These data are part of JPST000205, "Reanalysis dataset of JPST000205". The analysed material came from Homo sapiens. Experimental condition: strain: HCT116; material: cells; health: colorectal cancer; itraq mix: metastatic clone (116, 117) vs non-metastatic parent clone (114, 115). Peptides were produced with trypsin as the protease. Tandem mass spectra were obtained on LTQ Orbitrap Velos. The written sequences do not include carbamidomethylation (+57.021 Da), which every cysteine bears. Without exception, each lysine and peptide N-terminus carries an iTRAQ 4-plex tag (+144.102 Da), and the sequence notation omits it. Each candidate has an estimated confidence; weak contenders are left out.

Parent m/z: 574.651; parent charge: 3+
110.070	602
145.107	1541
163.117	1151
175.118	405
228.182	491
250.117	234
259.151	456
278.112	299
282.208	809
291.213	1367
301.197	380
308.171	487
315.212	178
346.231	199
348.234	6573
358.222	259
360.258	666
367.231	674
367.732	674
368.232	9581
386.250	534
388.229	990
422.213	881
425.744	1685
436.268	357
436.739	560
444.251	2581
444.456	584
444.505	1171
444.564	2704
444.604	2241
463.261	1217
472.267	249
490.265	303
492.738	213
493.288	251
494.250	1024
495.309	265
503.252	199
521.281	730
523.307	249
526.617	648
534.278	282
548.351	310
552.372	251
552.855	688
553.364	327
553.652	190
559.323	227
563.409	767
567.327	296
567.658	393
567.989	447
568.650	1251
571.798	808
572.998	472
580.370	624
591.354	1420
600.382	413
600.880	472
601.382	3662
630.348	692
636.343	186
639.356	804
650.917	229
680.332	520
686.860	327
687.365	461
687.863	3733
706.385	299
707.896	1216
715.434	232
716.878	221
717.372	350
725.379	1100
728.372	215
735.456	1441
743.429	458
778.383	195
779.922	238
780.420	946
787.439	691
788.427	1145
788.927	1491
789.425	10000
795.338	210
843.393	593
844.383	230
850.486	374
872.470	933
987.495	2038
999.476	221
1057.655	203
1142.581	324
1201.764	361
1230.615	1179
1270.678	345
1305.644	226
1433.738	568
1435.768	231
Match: YKYEDKDGK 0.90
Elemental formula: C67[13C]12H124N16[15N]4O22; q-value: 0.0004; Observed mass: 1720.931 Da; Order not fixed by the main ion series: none
Peaks accounted for:
291.213  y(1) +K
348.234  y(2) +G
463.261  y(3) +D
735.456  y(4) +K
368.232  y(4)^2
850.486  y(5) +D
425.744  y(5)^2
490.265  y(6)^2 +E
1142.581  y(7) +Y
571.798  y(7)^2
707.896  y(8)^2 +K
472.267  y(8)^3
308.171  b(1) +Y
580.370  b(2) +K
743.429  b(3) +Y
872.470  b(4) +E
436.739  b(4)^2
987.495  b(5) +D
494.250  b(5)^2
630.348  b(6)^2 +K
687.863  b(7)^2 +D
552.372  a(2)
715.434  a(3)
568.650  parent-18^3
503.252  internal-DKD
680.332  internal-KYED
145.107  cleaved tag